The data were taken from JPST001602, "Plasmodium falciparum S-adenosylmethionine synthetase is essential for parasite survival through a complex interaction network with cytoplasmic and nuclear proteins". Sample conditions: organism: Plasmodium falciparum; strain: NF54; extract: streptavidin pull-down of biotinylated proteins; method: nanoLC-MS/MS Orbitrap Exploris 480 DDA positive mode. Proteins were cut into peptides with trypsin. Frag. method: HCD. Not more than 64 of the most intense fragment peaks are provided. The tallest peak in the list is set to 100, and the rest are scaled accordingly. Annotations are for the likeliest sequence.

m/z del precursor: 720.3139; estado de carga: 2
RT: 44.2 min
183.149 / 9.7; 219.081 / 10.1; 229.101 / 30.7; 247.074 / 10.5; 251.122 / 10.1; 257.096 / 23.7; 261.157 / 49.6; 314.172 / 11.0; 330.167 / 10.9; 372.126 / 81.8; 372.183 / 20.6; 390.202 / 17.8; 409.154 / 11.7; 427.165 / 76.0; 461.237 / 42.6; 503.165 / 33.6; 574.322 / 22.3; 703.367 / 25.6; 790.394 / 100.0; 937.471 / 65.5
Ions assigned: {"y2": 261.157, "y3": 390.202, "y4": 461.237, "y5": 574.322, "y6": 703.367, "y7": 790.394, "y8": 937.471, "b2": 257.096, "b3": 372.126, "b4": 503.165, "y3-H2O": 372.183, "a2": 229.101, "internal DM-CO": 219.081, "internal DM": 247.074, "internal ELA": 314.172, "internal SEL": 330.167}
Best match: C[+39.9949]LDMFSELAENK
Match probability: 0.75
Alternative assignments: anything else [0.25]
Measured neutral mass: 1438.613 Da